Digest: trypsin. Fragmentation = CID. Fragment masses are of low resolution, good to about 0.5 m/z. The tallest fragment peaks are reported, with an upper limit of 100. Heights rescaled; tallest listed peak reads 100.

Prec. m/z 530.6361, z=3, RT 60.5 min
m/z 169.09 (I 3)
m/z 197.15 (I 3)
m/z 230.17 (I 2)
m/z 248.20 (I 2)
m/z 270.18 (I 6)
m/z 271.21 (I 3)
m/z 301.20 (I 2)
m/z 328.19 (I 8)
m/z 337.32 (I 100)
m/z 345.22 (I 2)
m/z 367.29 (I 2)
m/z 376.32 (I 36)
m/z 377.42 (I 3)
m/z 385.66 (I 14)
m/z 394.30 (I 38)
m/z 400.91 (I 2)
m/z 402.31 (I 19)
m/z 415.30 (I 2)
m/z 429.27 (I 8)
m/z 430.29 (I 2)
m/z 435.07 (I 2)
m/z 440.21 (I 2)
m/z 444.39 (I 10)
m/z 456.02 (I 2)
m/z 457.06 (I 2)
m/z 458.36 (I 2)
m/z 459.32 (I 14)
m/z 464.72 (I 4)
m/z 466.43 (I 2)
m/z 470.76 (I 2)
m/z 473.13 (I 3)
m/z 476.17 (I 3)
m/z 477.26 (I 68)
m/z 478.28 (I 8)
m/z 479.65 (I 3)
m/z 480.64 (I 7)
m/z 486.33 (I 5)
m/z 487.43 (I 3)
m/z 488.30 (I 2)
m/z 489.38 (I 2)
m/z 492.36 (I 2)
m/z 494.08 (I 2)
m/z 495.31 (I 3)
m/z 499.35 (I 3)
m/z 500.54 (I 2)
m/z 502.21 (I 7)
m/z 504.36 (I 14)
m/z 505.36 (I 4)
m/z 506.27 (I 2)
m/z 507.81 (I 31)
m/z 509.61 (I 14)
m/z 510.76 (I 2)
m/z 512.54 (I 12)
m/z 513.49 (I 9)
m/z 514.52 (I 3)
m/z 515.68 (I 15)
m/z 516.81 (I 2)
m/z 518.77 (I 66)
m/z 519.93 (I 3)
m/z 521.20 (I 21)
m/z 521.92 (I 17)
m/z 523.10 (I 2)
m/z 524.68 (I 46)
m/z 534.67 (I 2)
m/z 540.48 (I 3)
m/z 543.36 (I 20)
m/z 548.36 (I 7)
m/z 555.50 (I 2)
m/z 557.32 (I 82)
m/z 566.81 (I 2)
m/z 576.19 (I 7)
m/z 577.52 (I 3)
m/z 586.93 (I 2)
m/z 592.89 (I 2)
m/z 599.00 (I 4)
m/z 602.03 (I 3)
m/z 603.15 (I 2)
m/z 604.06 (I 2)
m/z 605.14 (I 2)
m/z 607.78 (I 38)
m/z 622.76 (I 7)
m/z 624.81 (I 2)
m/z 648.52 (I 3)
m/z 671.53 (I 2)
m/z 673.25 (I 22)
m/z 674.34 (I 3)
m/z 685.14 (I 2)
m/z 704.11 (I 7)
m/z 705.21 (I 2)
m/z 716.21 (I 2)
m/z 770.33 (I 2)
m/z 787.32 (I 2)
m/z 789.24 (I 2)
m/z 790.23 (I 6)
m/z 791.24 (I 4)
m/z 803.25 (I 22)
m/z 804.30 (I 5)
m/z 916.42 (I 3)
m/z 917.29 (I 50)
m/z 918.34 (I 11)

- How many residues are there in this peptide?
  Peptide length = 10 residues.

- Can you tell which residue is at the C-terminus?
  Lysine, written K.

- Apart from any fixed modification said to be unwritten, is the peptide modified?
  Yes. Mods: a TMT 6/10/11-plex tag on the N-terminus and a TMT 6/10/11-plex tag on K10.

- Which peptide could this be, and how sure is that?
  (tmt)-FPDDVNPVTK(tmt) [0.99]

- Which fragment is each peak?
  y4++ 337.32, y1 376.32, y1 13C 377.42, y5-NH3++ or y5-H2O++ 385.66, y5++ 394.30, b5++ 402.31, b6++ 459.32, y2 477.26, y2 13C 478.28, b7++ 507.81, parent-H2O+++ 524.68, b8++ 557.32, y3 576.19, b9++ or y9++ 607.78, y4 673.25, y4 13C 674.34, b4 704.11, b4 13C 705.21, y5 787.32, b5 803.25, b5 13C 804.30, b6 917.29, b6 13C 918.34

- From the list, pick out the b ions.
  b4, b5, b6, b7 and b8.

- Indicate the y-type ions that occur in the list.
  y1, y2, y3, y4 and y5.

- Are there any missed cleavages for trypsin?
  The peptide contains none.